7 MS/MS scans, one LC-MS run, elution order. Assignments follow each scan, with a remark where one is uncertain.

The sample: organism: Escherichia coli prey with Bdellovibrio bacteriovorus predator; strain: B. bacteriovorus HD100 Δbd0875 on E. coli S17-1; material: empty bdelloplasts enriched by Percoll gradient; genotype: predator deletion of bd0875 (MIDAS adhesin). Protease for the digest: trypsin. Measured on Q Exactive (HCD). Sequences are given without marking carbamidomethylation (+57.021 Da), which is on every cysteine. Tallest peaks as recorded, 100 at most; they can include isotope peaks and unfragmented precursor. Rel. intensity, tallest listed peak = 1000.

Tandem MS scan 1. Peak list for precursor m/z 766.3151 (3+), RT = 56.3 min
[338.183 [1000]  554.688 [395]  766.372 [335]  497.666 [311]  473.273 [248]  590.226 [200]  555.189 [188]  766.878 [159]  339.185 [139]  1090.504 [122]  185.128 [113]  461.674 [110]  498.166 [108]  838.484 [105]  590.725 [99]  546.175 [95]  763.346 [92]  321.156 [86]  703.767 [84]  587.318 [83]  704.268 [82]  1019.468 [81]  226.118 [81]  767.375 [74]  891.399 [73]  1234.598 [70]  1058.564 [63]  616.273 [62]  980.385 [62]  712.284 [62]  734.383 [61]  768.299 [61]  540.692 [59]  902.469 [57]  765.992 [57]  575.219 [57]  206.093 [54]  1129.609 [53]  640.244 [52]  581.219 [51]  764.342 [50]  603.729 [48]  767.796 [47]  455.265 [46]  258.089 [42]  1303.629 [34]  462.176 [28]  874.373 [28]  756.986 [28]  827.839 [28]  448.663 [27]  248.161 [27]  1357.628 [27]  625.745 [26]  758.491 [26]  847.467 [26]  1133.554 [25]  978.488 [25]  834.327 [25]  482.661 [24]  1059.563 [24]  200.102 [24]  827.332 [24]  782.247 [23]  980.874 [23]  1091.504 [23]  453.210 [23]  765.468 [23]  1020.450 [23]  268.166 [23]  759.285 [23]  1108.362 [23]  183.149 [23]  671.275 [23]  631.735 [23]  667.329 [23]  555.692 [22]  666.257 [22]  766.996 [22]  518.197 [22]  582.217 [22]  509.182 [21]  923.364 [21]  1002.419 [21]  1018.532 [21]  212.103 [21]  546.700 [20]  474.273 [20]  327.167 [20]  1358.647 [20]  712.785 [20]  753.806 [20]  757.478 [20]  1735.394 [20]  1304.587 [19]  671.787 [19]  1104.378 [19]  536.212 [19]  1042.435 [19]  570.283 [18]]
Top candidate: SGPCVEGGPDNVAQQFYDYR with a calcium ion in place of two protons (+37.947 Da); the site is not settled (90%)
Explained peaks: 338.18 (y2), 453.21 (y3), 616.27 (y4), 763.35 (y5), 891.40 (y6), 1019.47 (y7), 1090.50 (y8), 1303.63 (y10), 782.25 (b8), 1108.36 (b11), 321.16 (y2-17), 874.37 (y6-17), 1002.42 (y7-17), 212.10 (int. GGP), 339.19 (y2 iso1), 764.34 (y5 iso1), 1091.50 (y8 iso1)

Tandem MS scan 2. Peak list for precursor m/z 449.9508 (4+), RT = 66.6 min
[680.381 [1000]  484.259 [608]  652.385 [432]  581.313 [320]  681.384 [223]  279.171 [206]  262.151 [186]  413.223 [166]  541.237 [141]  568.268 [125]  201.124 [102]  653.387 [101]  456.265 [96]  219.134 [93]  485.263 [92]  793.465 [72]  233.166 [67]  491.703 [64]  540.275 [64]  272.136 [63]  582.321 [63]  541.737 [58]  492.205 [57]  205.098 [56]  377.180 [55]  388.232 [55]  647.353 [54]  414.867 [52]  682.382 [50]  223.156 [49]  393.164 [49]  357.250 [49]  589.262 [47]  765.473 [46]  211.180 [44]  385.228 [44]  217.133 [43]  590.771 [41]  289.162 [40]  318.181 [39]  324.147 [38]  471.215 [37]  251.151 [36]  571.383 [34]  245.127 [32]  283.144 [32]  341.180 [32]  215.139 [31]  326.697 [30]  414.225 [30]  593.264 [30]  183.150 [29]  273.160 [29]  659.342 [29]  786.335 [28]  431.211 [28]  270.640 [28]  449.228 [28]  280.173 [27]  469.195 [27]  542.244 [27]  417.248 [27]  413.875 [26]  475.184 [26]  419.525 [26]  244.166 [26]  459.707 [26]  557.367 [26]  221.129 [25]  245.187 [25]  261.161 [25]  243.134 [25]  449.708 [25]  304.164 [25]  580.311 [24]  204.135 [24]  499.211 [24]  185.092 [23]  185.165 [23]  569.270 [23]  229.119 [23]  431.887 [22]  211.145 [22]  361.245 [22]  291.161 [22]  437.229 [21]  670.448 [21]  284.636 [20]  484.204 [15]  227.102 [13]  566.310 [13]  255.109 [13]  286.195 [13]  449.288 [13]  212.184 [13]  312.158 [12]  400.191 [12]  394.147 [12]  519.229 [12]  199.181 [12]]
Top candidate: no confident match

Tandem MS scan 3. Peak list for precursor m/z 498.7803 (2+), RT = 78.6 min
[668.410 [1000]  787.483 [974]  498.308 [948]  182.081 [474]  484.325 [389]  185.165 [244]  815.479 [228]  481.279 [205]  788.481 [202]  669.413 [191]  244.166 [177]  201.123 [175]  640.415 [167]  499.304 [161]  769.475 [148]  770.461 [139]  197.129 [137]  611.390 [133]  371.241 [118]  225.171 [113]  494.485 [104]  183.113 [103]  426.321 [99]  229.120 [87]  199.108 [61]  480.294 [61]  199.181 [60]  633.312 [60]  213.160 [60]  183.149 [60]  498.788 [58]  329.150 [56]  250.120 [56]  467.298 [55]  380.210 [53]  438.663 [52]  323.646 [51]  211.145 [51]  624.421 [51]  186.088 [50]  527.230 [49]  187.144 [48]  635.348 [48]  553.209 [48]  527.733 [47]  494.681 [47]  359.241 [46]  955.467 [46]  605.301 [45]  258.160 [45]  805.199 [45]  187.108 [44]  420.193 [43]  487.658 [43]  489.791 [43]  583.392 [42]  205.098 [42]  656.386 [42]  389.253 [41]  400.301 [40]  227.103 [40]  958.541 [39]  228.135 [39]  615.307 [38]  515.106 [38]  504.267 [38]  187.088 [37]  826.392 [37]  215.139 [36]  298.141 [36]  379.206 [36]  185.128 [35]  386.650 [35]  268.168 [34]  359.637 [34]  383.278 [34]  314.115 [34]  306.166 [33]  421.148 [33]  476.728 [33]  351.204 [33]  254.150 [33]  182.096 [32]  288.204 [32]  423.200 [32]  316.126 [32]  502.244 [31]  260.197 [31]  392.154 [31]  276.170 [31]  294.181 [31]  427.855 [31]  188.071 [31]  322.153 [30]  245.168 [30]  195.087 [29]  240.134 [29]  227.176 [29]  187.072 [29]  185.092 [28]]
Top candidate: RLLDIGFY (95%)
Monoisotopic mass: 995.5440 Da | Order taken from the database: R1-L3, D4-I5
Explained peaks: 182.08 (y1), 329.15 (y2), 383.28 (b3), 611.39 (b5), 668.41 (b6), 815.48 (b7), 480.29 (b4-18), 481.28 (b4-17), 583.39 (a5), 640.42 (a6), 787.48 (a7), 669.41 (b6 iso1), 788.48 (a7 iso1)

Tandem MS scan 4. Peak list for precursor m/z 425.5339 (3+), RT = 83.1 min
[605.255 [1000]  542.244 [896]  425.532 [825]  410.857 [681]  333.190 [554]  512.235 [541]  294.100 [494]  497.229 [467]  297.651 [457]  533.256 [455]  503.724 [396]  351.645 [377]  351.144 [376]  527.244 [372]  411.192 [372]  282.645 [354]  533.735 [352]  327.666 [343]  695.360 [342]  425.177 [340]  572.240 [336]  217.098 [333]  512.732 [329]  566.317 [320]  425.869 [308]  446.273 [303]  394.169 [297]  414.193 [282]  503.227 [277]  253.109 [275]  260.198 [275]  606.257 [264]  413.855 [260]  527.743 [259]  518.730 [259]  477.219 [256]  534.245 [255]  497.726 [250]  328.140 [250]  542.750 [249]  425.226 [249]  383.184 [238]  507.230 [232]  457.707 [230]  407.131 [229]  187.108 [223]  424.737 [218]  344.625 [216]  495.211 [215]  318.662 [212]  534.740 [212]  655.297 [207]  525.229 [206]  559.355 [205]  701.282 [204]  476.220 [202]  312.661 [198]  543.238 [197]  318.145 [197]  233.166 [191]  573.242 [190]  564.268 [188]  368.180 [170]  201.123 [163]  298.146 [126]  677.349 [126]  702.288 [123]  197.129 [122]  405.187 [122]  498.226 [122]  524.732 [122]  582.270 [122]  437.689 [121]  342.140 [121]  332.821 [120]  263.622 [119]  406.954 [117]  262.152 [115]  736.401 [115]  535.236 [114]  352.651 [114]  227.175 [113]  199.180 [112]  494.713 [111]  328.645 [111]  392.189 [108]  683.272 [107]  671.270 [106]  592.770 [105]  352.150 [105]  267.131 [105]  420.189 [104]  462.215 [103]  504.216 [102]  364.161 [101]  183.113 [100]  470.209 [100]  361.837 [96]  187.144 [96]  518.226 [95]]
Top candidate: FNWETLIASR with a calcium ion in place of two protons (+37.947 Da); the site is not settled (40%)
Explained peaks: 262.15 (y2), 333.19 (y3), 446.27 (y4), 559.36 (y5), 414.19 (y7^2+), 507.23 (y8^2+), 564.27 (y9^2+), 425.53 (prec^3+), 425.87 (prec^3+ iso1)

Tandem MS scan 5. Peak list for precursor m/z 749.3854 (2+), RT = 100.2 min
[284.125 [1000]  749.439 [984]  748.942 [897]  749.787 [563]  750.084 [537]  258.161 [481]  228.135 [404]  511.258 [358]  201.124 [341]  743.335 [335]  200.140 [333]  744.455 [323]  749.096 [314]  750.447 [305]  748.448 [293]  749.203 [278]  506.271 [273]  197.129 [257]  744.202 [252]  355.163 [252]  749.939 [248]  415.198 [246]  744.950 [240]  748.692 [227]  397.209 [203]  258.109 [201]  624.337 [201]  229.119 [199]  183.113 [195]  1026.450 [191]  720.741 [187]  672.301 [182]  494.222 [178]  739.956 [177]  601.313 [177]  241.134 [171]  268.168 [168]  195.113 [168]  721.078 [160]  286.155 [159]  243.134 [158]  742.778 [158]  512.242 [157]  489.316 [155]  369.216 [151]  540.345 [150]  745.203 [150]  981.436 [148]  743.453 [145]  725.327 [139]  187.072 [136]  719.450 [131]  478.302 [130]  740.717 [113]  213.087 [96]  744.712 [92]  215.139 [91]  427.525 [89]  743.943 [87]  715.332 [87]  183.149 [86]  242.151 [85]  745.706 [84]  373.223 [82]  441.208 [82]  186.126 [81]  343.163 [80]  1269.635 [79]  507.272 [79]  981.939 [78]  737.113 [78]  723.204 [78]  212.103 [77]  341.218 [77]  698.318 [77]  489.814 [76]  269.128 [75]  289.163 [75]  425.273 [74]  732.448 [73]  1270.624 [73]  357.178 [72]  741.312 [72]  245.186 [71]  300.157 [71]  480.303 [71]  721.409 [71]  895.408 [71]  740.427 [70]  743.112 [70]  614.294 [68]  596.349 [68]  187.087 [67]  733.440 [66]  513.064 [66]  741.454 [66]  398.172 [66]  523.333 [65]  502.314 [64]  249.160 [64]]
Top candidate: WVEAGEAPADINLL (85%)
Monoisotopic mass: 1496.7511 Da | Order taken from the database: W1-V2, A4-E6, P8-D10, I11-N12
Explained peaks: 245.19 (y2), 286.16 (b2), 415.20 (b3), 672.30 (b6), 743.34 (b7), 1026.45 (b10), 341.22 (y3-18), 725.33 (b7-18), 258.16 (a2)

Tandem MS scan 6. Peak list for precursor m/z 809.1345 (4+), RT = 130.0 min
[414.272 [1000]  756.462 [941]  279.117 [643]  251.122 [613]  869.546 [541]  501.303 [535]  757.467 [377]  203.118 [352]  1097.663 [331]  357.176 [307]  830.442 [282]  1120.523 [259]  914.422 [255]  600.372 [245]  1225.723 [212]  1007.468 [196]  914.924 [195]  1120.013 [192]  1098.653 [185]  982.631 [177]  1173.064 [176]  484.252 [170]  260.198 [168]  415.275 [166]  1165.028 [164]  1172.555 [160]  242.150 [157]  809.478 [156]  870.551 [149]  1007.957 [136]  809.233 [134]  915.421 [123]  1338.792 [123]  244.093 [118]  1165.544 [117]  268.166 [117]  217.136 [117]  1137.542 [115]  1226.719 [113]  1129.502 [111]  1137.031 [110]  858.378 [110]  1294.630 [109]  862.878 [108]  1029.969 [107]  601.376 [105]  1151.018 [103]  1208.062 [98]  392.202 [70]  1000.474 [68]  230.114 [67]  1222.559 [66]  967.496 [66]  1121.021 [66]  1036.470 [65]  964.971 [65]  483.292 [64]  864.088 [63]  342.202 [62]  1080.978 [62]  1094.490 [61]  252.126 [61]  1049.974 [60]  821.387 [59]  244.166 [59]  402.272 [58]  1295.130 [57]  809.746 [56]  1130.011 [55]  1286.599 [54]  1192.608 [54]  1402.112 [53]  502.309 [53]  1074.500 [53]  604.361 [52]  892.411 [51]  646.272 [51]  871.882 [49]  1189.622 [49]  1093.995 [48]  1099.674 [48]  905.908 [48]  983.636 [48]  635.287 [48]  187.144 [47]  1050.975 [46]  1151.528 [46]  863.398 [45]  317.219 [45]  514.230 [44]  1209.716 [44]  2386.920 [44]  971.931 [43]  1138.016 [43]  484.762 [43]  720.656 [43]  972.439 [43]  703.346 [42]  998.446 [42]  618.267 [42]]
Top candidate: no peptide assigned

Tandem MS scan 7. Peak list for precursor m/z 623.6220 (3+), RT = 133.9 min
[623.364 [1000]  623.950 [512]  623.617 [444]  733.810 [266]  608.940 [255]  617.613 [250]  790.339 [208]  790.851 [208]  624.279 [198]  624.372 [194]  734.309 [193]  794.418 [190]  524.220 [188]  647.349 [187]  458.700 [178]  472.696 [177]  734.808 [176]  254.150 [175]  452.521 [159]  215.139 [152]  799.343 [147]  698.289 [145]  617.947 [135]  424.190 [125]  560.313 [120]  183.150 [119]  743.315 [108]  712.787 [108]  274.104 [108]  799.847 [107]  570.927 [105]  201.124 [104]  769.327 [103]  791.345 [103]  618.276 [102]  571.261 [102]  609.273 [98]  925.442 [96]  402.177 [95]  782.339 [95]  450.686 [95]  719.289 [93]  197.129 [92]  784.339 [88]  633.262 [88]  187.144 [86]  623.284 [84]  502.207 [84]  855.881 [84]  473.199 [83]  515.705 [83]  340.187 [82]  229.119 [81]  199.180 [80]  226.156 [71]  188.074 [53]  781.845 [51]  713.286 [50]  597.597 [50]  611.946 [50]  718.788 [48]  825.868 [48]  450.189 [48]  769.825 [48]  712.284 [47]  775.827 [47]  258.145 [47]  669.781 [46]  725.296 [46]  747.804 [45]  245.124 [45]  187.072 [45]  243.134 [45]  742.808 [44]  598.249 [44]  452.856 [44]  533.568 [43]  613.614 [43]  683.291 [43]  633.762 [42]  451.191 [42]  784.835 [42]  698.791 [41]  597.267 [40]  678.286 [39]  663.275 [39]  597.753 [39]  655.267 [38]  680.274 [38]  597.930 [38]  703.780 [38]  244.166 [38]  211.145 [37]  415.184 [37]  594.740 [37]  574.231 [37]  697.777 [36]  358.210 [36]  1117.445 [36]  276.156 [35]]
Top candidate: GTIIEMFNMFSGGALSR with a potassium ion in place of a proton (+37.956 Da) (unlocalised) (90%)
Explained peaks: 560.31 (y6), 647.35 (y7), 794.42 (y8), 925.44 (y9), 742.81 (y13^2+), 799.34 (y14^2+), 855.88 (y15^2+), 570.93 (y15^3+), 683.29 (b6), 245.12 (y2-17), 358.21 (y3-17), 733.81 (y13-18^2+), 790.34 (y14-18^2+), 790.85 (y14-17^2+), 254.15 (b3-18), 244.17 (a3), 617.61 (prec-18^3+), 623.62 (prec^3+), 571.26 (y15^3+ iso1), 617.95 (prec-18^3+ iso1), 623.95 (prec^3+ iso1), 624.28 (prec^3+ iso2), 734.31 (y13-18^2+ iso1), 734.81 (y13-18^2+ iso2), 791.35 (y14-17^2+ iso1), 799.85 (y14^2+ iso1)